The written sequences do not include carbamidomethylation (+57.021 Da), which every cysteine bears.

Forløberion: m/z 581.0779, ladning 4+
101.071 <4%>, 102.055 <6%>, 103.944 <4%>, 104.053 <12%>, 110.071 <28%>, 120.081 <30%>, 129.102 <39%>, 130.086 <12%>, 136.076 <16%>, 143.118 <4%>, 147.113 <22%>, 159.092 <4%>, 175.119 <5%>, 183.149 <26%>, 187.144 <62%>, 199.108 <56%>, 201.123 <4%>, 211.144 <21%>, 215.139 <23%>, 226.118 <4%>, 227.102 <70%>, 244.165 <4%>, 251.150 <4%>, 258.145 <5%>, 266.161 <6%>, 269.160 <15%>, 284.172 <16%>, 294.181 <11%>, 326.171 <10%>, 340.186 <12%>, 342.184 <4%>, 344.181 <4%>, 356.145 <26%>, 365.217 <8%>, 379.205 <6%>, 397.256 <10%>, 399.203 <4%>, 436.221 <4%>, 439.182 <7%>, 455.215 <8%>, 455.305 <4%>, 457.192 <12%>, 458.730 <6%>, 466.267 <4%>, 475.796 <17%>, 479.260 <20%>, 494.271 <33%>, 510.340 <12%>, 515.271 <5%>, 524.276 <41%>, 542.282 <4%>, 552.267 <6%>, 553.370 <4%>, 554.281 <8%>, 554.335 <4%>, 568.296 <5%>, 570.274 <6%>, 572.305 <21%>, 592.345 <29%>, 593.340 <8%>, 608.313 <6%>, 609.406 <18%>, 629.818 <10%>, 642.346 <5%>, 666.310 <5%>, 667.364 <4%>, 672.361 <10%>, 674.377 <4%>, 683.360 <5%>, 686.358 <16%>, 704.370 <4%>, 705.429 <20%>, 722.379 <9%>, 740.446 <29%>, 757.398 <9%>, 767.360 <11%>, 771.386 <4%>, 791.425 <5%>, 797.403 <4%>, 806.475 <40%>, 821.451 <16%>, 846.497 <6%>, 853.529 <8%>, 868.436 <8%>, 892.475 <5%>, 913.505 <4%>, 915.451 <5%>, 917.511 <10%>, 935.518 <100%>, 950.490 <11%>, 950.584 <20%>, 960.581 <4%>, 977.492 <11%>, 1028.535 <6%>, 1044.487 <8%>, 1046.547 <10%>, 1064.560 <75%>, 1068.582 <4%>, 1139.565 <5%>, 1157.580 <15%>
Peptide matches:
1. TLEDGKKEAAASGLPLMVIIHK, 0.99
Mods: none
Elemental formula: C103H177N27O31S
Theoretical neutral mass: 2320.2825 Da
Mass error: +0.0 ppm
From protein: Thioredoxin domain-containing protein 12 (TXNDC12, O95881)
Position in protein: 42-63
Protein's organism: Homo sapiens
Measured neutral mass: 2320.282 Da
Order taken from the database: T1-L2, D4-K7, E8-G13
Fragment matches:
102.055: Imm-E
104.053: Imm-M
110.071: Imm-H
129.102: y1-H2O+
130.086: y1-NH3+
147.113: y1+
187.144: a2+
215.139: b2+
258.145: b7+++
266.161: y2-H2O+
284.172: y2+
326.171: b3-H2O+
342.184: int. PLM
344.181: b3+
397.256: y3+
475.796: y8++
510.340: y4+
554.335: int. PLMVI
609.406: y5+
629.818: b13++
642.346: b19+++
686.358: b14++
740.446: y6+
791.425: b16++
853.529: y7+
950.584: y8+

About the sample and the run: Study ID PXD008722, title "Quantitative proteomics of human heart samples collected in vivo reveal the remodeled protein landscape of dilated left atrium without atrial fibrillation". The sample was obtained from Homo sapiens. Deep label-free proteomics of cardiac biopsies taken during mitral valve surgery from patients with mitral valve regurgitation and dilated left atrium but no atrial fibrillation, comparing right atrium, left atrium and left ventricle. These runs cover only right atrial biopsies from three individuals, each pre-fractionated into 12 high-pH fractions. Recorded for this sample: material: right atrium biopsy; clinical group: mitral valve regurgitation; fraction: 5. Cleavage enzyme: trypsin. The spectra come from Q Exactive, and fragmentation was by HCD.